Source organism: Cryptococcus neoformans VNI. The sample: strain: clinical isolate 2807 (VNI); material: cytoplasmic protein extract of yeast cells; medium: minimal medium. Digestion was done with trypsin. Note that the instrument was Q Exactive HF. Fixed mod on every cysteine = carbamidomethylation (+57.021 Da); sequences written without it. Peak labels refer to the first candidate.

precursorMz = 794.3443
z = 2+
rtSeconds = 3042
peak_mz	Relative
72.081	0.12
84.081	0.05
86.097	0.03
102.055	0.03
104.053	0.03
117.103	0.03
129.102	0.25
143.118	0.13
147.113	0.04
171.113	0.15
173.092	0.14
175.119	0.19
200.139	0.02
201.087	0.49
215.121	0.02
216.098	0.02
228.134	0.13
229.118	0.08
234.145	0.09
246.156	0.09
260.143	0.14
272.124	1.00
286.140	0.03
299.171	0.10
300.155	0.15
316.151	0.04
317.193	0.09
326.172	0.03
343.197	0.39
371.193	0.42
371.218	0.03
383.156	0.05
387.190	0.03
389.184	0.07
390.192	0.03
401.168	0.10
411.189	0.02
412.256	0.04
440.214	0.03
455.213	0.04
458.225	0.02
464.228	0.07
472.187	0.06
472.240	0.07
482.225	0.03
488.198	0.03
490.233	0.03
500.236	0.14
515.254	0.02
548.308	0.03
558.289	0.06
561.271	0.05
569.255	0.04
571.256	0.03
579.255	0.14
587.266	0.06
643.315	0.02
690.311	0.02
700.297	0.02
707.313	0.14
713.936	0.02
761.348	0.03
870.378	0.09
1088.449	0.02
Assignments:
175.119  y1+
246.156  y2+
317.193  y3+
464.228  y4+
579.255  y5+
707.313  y6+
870.378  y7+
1088.449  y9+
201.087  b2+
272.124  b3+
371.193  b4+
500.236  b5+
587.266  b6+
515.254  y5-CH4SO+
643.315  y6-CH4SO+
482.225  b5-H2O+
569.255  b6-H2O+
700.297  b7-H2O+
173.092  a2+
343.197  a4+
472.240  a5+
143.118  int(AV-CO)
171.113  int(AV)
229.118  int(VE)
300.155  int(EAV)
316.151  int(VES)
387.190  int(AVES)
72.081  immonium V
102.055  immonium E
104.053  immonium M
Match: AEAVESMYQDM(ox)AAR
ID confidence: confident, 99%
Mods: oxidation on M11; Elemental formula: C64H102N18O25S2; Mass error: +2.2 ppm; From protein: 60S ribosomal protein L20 (CNAG_04726, J9VTC1); Protein positions: 100-113; Organism: Cryptococcus neoformans; Measured neutral mass: 1586.674 Da
Probable second peptide in the scan: MKETAEAYLGGTVSK (2+, m/z 792.90): y1+ 147.113, y2+ 234.145, b2+ 260.143, b3+ 389.184, b4+ 490.233, y6+ 548.308, b5+ 561.271, b6+ 690.311, b7+ 761.348